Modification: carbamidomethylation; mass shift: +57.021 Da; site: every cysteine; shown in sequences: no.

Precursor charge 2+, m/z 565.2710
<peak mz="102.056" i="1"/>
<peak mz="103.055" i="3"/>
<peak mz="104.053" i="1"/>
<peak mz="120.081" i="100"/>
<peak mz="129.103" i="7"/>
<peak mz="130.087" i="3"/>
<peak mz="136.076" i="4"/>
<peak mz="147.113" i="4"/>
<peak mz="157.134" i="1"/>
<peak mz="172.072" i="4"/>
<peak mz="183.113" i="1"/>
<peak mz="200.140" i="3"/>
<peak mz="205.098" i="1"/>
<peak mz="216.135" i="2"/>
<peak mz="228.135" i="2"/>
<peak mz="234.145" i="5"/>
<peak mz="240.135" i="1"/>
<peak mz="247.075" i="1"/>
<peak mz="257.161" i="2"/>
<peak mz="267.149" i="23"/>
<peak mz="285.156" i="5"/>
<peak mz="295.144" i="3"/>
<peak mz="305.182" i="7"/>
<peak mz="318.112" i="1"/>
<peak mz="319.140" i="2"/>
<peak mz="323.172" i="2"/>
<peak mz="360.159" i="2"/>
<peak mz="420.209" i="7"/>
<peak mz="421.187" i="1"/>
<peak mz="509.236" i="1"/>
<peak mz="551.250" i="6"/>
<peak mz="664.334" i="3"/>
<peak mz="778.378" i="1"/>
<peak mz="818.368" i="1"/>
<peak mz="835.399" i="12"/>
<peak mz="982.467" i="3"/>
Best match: FFGNLMDASK (0.99)
PTMs: none
Molecular formula: C51H76N12O15S
Explained intensity: 92%
Protein: Phosphoglucomutase-1 (Pgm1, Q9D0F9)
Protein's organism: Mus musculus
Order not fixed by the main ion series: none
Interpreted peaks: imm. M = 104.053; imm. F = 120.081; y1-H2O = 129.103; y1-NH3 = 130.087; y1 = 147.113; int. GN = 172.072; int. NL-CO = 200.140; int. FG = 205.098; y2-H2O = 216.135; int. NL = 228.135; y2 = 234.145; int. MD = 247.075; a2 = 267.149; int. GNL = 285.156; b2 = 295.144; y3 = 305.182; int. MDA = 318.112; int. FGN = 319.140; int. LMD = 360.159; y4 = 420.209; y5 = 551.250; y6 = 664.334; y7 = 778.378; y8-NH3 = 818.368; y8 = 835.399; y9 = 982.467

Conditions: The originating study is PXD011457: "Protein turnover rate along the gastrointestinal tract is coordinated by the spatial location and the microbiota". Origin (species): Mus musculus. The sample: fraction: SAX fraction pH 3. Proteins were cut into peptides with trypsin. For these spectra the fragmentation method was HCD.